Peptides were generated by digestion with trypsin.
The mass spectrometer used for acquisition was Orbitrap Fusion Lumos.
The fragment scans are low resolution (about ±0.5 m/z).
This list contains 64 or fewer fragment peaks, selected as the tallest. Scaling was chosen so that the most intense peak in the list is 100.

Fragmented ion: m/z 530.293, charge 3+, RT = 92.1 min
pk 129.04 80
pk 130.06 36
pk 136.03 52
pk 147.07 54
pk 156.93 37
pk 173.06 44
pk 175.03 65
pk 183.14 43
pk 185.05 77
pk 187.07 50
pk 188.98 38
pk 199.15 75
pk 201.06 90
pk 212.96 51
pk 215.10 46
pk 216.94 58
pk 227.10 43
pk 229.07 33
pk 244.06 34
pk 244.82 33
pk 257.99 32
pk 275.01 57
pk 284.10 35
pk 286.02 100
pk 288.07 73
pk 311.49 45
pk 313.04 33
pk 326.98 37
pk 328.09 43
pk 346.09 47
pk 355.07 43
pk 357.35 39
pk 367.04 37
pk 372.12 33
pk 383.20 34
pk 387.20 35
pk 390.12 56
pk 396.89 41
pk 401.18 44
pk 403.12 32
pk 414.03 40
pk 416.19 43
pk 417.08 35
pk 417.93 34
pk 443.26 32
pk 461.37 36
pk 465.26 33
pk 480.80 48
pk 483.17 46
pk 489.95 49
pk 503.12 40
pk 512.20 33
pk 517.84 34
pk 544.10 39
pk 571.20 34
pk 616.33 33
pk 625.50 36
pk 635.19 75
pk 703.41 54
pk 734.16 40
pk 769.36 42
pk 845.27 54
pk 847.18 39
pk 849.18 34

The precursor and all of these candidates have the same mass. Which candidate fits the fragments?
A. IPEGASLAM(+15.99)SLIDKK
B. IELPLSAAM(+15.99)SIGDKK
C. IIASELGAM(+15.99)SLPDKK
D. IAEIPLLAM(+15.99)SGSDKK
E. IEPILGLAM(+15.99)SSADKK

The peptide is IPEGASLAM(+15.99)SLIDKK (A). The number of matched b and y ions is 10 for A, 4 for B, 6 for C, 5 for D and 7 for E.

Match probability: 99%
Marked peaks: 147.07 is y1+ | 183.14 is a2+ | 275.01 is y2+ | 390.12 is y3+ | 461.37 is y8++ | 503.12 is y4+ | 517.84 is y9++ | 616.33 is y5+ | 625.50 is y12++ | 703.41 is y6+